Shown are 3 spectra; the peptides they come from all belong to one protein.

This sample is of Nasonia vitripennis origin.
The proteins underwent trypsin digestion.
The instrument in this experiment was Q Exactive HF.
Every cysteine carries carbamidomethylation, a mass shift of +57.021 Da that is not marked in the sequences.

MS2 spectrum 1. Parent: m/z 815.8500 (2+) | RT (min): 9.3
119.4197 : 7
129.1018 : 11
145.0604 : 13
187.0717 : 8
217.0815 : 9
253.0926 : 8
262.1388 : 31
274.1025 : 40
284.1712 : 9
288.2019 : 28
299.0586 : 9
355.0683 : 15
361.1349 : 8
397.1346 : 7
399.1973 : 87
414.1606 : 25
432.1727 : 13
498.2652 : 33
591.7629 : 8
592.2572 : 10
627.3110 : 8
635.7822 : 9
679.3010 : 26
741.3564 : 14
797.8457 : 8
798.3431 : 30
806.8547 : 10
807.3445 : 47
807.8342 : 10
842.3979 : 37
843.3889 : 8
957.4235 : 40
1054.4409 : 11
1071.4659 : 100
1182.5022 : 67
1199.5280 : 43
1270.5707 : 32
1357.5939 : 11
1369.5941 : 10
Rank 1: SGESAQNDTNEVHDK, 0.99
What each peak is: 1071.4659 y9, 399.1973 y3, 1182.5022 y10-NH3, 1199.5280 y10, 957.4235 y8, 274.1025 b3, 842.3979 y7, 498.2652 y4, 1270.5707 y11, 262.1388 y2, 679.3010 y12++, 414.1606 b5-H2O, 741.3564 y6, 432.1727 b5, 145.0604 b2, 129.1018 y1-H2O, 1054.4409 y9-NH3, 1357.5939 y12, 217.0815 int(ES), 635.7822 y11++, 627.3110 y5, 361.1349 b4, 187.0717 int(GE), 253.0926 int(HD)

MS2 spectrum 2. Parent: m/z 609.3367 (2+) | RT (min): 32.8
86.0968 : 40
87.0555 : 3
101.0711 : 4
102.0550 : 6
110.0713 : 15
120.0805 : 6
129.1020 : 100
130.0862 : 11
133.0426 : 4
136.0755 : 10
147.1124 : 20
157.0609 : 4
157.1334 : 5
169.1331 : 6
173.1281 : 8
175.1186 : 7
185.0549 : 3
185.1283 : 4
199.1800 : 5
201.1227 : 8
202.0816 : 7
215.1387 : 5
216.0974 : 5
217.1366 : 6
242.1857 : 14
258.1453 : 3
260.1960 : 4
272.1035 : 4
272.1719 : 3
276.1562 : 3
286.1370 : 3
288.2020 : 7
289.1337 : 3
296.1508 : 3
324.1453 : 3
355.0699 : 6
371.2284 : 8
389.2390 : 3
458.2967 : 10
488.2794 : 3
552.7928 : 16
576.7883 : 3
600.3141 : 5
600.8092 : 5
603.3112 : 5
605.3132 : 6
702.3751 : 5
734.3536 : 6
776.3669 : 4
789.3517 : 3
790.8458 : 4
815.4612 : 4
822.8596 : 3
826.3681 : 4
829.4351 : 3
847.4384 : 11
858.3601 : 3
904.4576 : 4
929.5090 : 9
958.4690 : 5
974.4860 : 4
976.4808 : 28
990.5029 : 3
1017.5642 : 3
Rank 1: LKELESELEK, 0.99
What each peak is: 129.1020 y1-H2O, 86.0968 imm L/I, 976.4808 y8, 147.1124 y1, 552.7928 y9++, 242.1857 b2, 130.0862 y1-NH3, 847.4384 y7, 371.2284 b3, 734.3536 y6, 605.3132 y5, 102.0550 imm E, 958.4690 y8-H2O, 389.2390 y3, 258.1453 y2-H2O, 829.4351 b7, 276.1562 y2

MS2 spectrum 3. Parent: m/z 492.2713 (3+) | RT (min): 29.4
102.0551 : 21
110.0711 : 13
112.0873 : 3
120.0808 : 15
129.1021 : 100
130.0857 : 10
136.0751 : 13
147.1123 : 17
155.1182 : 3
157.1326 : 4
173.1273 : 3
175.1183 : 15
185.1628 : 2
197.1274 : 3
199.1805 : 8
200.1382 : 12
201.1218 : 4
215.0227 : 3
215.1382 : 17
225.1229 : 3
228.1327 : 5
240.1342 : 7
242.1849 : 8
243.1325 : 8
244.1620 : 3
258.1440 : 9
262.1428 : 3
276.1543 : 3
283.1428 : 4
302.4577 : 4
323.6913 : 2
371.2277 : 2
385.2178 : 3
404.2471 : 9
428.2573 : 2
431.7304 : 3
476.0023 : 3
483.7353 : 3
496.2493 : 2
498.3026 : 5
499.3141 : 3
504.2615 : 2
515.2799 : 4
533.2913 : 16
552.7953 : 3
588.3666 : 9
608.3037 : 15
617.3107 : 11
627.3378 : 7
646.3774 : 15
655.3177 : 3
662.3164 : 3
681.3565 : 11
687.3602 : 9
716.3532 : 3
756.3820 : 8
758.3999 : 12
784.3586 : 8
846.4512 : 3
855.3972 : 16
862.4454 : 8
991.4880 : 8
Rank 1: LKELESELEKEK, 0.99
What each peak is: 129.1021 y1-H2O, 102.0551 imm E, 147.1123 y1, 533.2913 y4, 646.3774 y5, 608.3037 y10-H2O++, 758.3999 y6-NH3, 617.3107 y10++, 681.3565 y11++, 130.0857 y1-NH3, 404.2471 y3, 258.1440 y2-H2O, 991.4880 y8, 242.1849 b2, 862.4454 y7, 515.2799 y4-H2O, 431.7304 y7++, 552.7953 y9++, 276.1543 y2, 371.2277 b3, 496.2493 y8++, 323.6913 y5++

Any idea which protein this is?
Endoplasmic reticulum transmembrane protein (100116814, K7J2I9).

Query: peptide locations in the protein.
SGESAQNDTNEVHDK (154-168), LKELESELEK (177-186), LKELESELEKEK (177-188).

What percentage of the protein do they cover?
The sequence coverage is 27 of 225 residues, equal to 12%.